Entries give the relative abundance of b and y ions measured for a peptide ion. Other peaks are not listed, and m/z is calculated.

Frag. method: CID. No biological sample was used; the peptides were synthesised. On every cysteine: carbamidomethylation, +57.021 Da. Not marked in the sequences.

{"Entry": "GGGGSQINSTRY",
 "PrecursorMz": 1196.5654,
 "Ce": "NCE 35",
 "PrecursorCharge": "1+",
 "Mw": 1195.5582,
 "peaks": [[439.23,0.045,"y3"],[526.26,0.136,"y4"],[557.27,0.091,"b7"],[640.30,0.136,"y5"],[671.31,0.091,"b8"],[753.39,0.136,"y6"],[758.34,0.045,"b9"],[881.45,0.136,"y7"],[968.48,0.091,"y8"],[1015.49,1.000,"b11"],[1025.50,0.091,"y9"],[1082.52,0.227,"y10"]]}

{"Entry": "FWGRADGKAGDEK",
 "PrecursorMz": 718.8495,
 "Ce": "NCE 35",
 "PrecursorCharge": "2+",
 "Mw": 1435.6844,
 "peaks": [[276.16,0.360,"y2"],[334.15,0.010,"b2"],[367.17,0.030,"b6++"],[391.18,0.100,"y3"],[445.71,0.020,"y9++"],[448.20,0.010,"y4"],[459.73,0.020,"b8++"],[519.24,0.060,"y5"],[547.28,0.180,"b4"],[552.28,0.030,"y11++"],[581.28,0.170,"b11++"],[645.32,1.000,"y12++"],[647.34,0.150,"y6"],[704.36,0.060,"y7"],[733.34,0.100,"b6"],[790.36,0.010,"b7"],[819.38,0.010,"y8"],[890.42,0.430,"y9"],[918.46,0.070,"b8"],[989.50,0.010,"b9"],[1046.52,0.020,"b10"],[1103.54,0.020,"y11"],[1161.54,0.930,"b11"],[1289.62,0.100,"y12"],[1290.59,0.060,"b12"]]}

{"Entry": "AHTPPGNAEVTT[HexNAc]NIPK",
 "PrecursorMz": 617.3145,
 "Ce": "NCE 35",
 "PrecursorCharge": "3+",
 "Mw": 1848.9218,
 "peaks": [[204.11,1.000,"b4++"],[209.10,0.020,"b2"],[244.17,0.180,"y2"],[357.25,0.040,"y3"],[373.68,0.060,"b8++"],[388.21,0.010,"y5++"],[438.20,0.130,"b9++"],[438.74,0.010,"y6++"],[471.29,0.050,"y4"],[487.74,0.320,"b10++"],[504.26,0.020,"b5"],[538.26,0.150,"b11++"],[552.79,0.040,"y8++"],[588.31,0.080,"y9++"],[673.84,0.120,"y11++"],[675.32,0.040,"b7"],[690.33,0.020,"b12++"],[746.36,0.080,"b8"],[747.35,0.110,"b13++"],[770.90,0.130,"y13++"],[775.42,0.030,"y5"],[803.89,0.230,"b14++"],[875.40,0.040,"b9"],[876.47,0.100,"y6"],[975.54,0.040,"y7"],[1104.58,0.010,"y8"]]}

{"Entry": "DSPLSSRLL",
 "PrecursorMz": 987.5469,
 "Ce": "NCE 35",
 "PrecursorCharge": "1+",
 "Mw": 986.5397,
 "peaks": [[743.37,0.060,"b7"],[785.49,0.040,"y7"],[856.45,0.050,"b8"],[872.52,1.000,"y8"]]}

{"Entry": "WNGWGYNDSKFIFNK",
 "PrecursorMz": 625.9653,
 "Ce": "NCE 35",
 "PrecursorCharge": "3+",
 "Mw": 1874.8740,
 "peaks": [[204.62,0.020,"y3++"],[261.16,0.040,"y2"],[301.13,0.090,"b2"],[358.15,0.050,"b3"],[398.74,0.040,"y6++"],[408.22,0.020,"y3"],[442.26,0.100,"y7++"],[499.77,0.040,"y8++"],[521.31,0.030,"y4"],[544.23,0.050,"b4"],[556.79,0.150,"y9++"],[601.25,0.090,"b5"],[604.76,0.080,"b10++"],[638.32,0.300,"y10++"],[666.83,1.000,"y11++"],[668.38,0.070,"y5"],[678.29,0.010,"b11++"],[734.84,0.020,"b12++"],[759.87,0.290,"y12++"],[764.32,0.040,"b6"],[788.38,0.930,"y13++"],[796.47,0.050,"y6"],[808.37,0.050,"b13++"],[845.40,0.400,"y14++"],[865.39,0.240,"b14++"],[878.36,0.010,"b7"],[883.50,0.030,"y7"],[998.53,0.020,"y8"]]}

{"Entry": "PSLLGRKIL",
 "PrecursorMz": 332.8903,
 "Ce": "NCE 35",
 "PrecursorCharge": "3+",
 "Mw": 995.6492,
 "peaks": [[132.10,0.050,"y1"],[185.09,0.050,"b2"],[245.19,0.020,"y2"],[293.71,0.020,"y5++"],[298.18,0.030,"b3"],[350.25,0.070,"y6++"],[376.74,0.050,"b7++"],[406.79,0.280,"y7++"],[411.26,0.010,"b4"],[433.28,0.200,"b8++"],[450.31,1.000,"y8++"],[586.40,0.030,"y5"],[699.49,0.020,"y6"]]}

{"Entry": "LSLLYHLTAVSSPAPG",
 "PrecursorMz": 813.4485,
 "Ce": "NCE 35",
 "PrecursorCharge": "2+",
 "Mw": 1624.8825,
 "peaks": [[341.18,0.150,"y4"],[428.21,0.190,"y5"],[515.25,0.290,"y6"],[590.35,0.010,"b5"],[614.31,0.130,"y7"],[643.36,0.010,"b12++"],[656.85,0.010,"y13++"],[685.35,0.070,"y8"],[691.89,0.030,"b13++"],[713.39,0.030,"y14++"],[727.41,0.100,"b6"],[756.91,0.040,"y15++"],[775.93,0.060,"b15++"],[786.40,0.040,"y9"],[840.50,0.030,"b7"],[899.48,0.020,"y10"],[941.55,0.090,"b8"],[1012.58,0.170,"b9"],[1036.54,0.020,"y11"],[1111.65,1.000,"b10"],[1198.68,0.310,"b11"],[1199.61,0.200,"y12"],[1285.72,0.130,"b12"],[1453.80,0.420,"b14"]]}

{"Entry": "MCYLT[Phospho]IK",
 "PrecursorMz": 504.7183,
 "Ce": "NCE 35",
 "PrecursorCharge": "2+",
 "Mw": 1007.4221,
 "peaks": [[260.20,0.020,"y2"],[292.08,0.080,"b2"],[439.20,0.020,"y6++"],[441.21,0.040,"y3"],[455.14,1.000,"b3"],[554.29,0.020,"y4"],[568.23,0.020,"b4"],[717.36,0.140,"y5"],[877.39,0.030,"y6"]]}

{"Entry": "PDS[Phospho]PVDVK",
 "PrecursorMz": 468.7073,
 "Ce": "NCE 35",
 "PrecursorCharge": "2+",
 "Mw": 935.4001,
 "peaks": [[147.11,0.080,"y1"],[213.09,0.070,"b2"],[246.18,0.780,"y2"],[279.17,0.010,"y5++"],[361.21,0.070,"y3"],[362.67,0.020,"y6++"],[380.09,0.250,"b3"],[420.18,0.510,"y7++"],[460.28,0.480,"y4"],[557.33,0.220,"y5"],[576.21,0.060,"b5"],[691.23,1.000,"b6"],[724.33,0.040,"y6"],[790.30,0.040,"b7"],[839.35,0.030,"y7"]]}

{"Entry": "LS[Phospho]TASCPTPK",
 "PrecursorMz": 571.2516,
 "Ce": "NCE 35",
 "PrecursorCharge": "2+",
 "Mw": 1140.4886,
 "peaks": [[244.17,0.310,"y2"],[281.09,0.150,"b2"],[301.65,0.010,"y5++"],[345.21,0.110,"y3"],[380.69,0.020,"y7++"],[382.14,0.040,"b3"],[431.21,0.190,"y8++"],[442.27,0.830,"y4"],[453.17,0.230,"b4"],[514.71,0.080,"y9++"],[540.21,0.280,"b5"],[602.30,1.000,"y5"],[689.33,0.890,"y6"],[700.24,0.040,"b6"],[760.37,0.450,"y7"],[797.29,0.010,"b7"],[861.41,0.520,"y8"],[898.34,0.120,"b8"],[995.39,0.060,"b9"],[1028.41,0.120,"y9"]]}